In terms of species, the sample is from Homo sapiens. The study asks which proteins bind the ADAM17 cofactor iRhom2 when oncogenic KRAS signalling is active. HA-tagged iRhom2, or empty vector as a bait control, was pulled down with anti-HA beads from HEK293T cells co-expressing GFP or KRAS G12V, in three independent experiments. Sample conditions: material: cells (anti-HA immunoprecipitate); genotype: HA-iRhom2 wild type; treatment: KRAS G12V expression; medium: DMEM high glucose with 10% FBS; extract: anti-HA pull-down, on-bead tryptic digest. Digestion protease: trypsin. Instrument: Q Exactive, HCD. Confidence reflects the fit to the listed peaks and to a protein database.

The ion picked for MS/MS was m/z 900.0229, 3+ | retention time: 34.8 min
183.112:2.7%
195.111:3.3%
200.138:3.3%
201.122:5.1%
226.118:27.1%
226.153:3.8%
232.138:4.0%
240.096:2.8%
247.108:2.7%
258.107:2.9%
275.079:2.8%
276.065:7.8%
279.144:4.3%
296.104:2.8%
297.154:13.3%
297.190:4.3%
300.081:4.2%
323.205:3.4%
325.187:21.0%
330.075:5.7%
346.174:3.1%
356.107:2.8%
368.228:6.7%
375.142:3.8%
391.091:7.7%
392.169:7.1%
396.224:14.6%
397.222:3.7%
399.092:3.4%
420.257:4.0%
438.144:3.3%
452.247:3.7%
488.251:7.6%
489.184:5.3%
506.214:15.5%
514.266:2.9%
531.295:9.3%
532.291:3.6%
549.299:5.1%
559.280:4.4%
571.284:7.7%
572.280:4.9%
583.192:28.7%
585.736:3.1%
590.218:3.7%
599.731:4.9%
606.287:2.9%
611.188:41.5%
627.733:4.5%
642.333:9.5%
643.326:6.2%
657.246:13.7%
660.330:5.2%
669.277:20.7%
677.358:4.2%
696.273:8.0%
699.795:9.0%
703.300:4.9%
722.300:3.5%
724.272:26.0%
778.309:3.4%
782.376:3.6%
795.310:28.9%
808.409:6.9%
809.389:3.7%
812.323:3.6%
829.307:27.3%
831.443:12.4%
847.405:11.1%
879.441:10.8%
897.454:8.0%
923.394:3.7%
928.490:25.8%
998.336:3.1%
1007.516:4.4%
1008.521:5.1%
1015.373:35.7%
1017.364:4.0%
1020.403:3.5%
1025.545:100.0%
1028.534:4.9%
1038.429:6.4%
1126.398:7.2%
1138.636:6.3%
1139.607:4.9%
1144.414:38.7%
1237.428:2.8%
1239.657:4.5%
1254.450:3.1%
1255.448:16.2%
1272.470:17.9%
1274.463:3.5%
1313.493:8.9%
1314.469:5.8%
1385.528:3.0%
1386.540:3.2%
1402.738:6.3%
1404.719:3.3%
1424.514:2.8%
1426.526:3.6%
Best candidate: C(pyrocam)GESGHLAKDC(cam)DLQEDAC(cam)YNC(cam)GR
Assignment confidence: more likely than not
Measured neutral mass: 2697.047 Da
Interpreted peaks: 232.138 is y2; 330.075 is b3; 375.142 is y3-NH3; 391.091 is internal DC(cam)D; 392.169 is y3; 399.092 is b4-H2O; 438.144 is internal C(cam)YN; 489.184 is y4-NH3; 506.214 is y4; 583.192 is a6; 599.731 is b11++; 611.188 is b6; 627.733 is y10-H2O++; 657.246 is b12++; 669.277 is y5; 696.273 is a7; 724.272 is b7; 795.310 is b8; 829.307 is y6; 923.394 is b9; 998.336 is y8-NH3; 1015.373 is y8; 1038.429 is b10; 1126.398 is y9-H2O; 1144.414 is y9; 1254.450 is y10-H2O; 1255.448 is y10-NH3; 1272.470 is y10; 1313.493 is b12